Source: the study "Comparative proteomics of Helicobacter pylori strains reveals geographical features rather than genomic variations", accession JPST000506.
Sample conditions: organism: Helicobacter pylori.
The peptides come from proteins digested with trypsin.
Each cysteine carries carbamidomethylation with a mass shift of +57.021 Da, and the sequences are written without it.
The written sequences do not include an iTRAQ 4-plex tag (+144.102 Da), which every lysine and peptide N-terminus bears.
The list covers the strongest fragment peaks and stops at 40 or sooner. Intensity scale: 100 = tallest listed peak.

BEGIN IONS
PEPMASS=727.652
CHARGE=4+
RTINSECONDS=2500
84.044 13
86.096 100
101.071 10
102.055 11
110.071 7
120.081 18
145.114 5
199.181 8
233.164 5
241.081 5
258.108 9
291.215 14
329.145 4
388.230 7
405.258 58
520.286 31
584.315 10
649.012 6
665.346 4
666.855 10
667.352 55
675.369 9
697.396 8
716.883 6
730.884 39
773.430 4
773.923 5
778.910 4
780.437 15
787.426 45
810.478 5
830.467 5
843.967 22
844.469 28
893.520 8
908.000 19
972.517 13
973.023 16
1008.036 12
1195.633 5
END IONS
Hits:
1) PNLDLLEQQHQLIQEALIFDNK, probability 99%
Elemental formula: C125[13C]6H211N33[15N]2O39
Calculated mass: 2906.5745 Da
Order taken from the database: P1-D4, E7-Q9
Explained peaks: 291.215 = y1 | 405.258 = y2 | 520.286 = y3 | 667.352 = y4 | 780.437 = y5 | 893.520 = y6 | 584.315 = b4 | 697.396 = b5 | 810.478 = b6 | 1195.633 = b9 | 666.855 = b10++ | 730.884 = b11++ | 787.426 = b12++ | 843.967 = b13++ | 908.000 = b14++ | 972.517 = b15++ | 1008.036 = b16++ | 388.230 = y2-NH3 | 778.910 = b12-NH3++ | 258.108 = EQ internal | 329.145 = QEA internal | 84.044 = imm(E-H2O) | 86.096 = imm(L/I) | 101.071 = imm(Q) | 102.055 = imm(E) | 110.071 = imm(H) | 120.081 = imm(F) | 844.469 = b13++ M+1 | 973.023 = b15++ M+1